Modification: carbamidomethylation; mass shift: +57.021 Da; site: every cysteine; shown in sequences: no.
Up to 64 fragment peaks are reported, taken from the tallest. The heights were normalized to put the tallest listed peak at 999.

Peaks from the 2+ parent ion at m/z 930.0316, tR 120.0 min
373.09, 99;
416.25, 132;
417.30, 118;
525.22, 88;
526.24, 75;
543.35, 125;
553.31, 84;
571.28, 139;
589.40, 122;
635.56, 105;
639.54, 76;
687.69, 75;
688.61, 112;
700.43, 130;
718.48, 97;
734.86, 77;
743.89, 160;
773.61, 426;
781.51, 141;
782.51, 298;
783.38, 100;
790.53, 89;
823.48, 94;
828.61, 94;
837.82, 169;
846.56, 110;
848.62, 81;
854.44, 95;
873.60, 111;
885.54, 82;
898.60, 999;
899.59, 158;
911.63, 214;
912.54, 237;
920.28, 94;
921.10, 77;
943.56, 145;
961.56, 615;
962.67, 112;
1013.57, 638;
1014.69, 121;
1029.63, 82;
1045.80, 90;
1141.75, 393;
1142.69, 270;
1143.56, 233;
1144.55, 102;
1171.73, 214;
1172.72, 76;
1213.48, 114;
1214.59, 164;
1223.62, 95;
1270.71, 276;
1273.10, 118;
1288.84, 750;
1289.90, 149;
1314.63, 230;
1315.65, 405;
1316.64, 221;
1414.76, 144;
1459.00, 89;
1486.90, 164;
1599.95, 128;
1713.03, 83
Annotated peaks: 898.60 (y8) | 1288.84 (y11) | 1013.57 (y9) | 961.56 (b9) | 773.61 (y14^2) | 1141.75 (y10) | 1270.71 (b12) | 1142.69 (y10 M+1) | 1171.73 (b11) | 1486.90 (b14) | 899.59 (y8 M+1) | 1289.90 (y11 M+1) | 943.56 (b9-H2O) | 571.28 (b6) | 700.43 (b7-H2O) | 1599.95 (b15) | 543.35 (a6) | 589.40 (y5) | 1014.69 (y9 M+1) | 962.67 (b9 M+1) | 688.61 (y6) | 873.60 (y16^2) | 846.56 (b8) | 718.48 (b7) | 828.61 (b8-H2O) | 1459.00 (y13) | 553.31 (b6-H2O) | 1713.03 (b16) | 734.86 (b14-H2O^2) | 1172.72 (b11 M+1)
Putative IDs:
* LAESGIFKDPIVTDILK - very high, 99%
Elemental formula: C86H143N19O26 | Calculated monoisotopic mass: 1858.0452 Da | Error: +1.9 ppm | Explained intensity: 60% | Bonds covered: 12 of 16 | Source protein: Peptide methionine sulfoxide reductase MsrA (msrA, P54154) | Residues the ladder does not order: A2-E3, G5-I6, P10-I11, T13-D14

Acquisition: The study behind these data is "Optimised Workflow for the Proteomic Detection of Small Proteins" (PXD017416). Sample source (organism): Bacillus subtilis subsp. subtilis str. 168. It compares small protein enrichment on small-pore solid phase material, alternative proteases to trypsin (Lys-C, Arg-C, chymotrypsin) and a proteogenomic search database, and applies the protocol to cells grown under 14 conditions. Experimental condition: strain: 168 trp+; material: cells; extract: trypsin digest; method: LTQ Orbitrap Elite, CID. Enzyme used for proteolysis: trypsin. Fragmented by CID. Fragments were measured at unit resolution, so match them within 0.5 m/z.